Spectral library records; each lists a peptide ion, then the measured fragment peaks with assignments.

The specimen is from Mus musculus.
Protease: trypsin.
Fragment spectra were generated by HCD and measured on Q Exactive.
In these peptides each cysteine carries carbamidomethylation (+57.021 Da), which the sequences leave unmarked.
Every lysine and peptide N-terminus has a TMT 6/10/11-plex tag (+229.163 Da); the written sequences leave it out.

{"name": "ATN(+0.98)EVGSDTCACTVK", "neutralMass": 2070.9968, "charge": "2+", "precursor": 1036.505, "ions": [[101.7583, 3], [101.8115, 3], [107.2977, 3], [113.2848, 3], [139.4145, 3], [163.5296, 3], [166.2399, 3], [170.1008, 3], [173.1500, 6], [176.1602, 4], [179.2137, 3], [186.1535, 6], [188.1600, 5], [217.0824, 3, "int(TN(+0.98))"], [229.1677, 3], [230.1704, 100, "whole tag"], [243.5392, 3], [273.2128, 12, "a1"], [301.2078, 28, "b1"], [343.8035, 3], [358.2284, 3], [374.2615, 4, "a2"], [376.2758, 50, "y1"], [386.3960, 3], [402.2551, 6, "b2"], [405.4695, 3], [475.3450, 19, "y2"], [499.2745, 4, "b3-H2O"], [517.2828, 91, "b3"], [538.9794, 4], [576.3930, 18, "y3"], [618.3305, 17, "a4"], [642.0530, 4], [646.3254, 52, "b4"], [717.4016, 7, "a5"], [736.4200, 13, "y4"], [745.3929, 21, "b5"], [807.4606, 6, "y5"], [850.9994, 4], [861.4496, 4], [887.1950, 6], [967.4830, 4, "y6"], [988.5724, 4], [1004.4724, 18, "b8"], [1027.4955, 4, "precursor-H2O 2+"], [1068.5375, 17, "y7"], [1326.5894, 4], [1327.6305, 4, "y10"], [1328.6322, 10], [1559.5391, 3], [1747.2970, 4]]}
Posterior probability: 0.99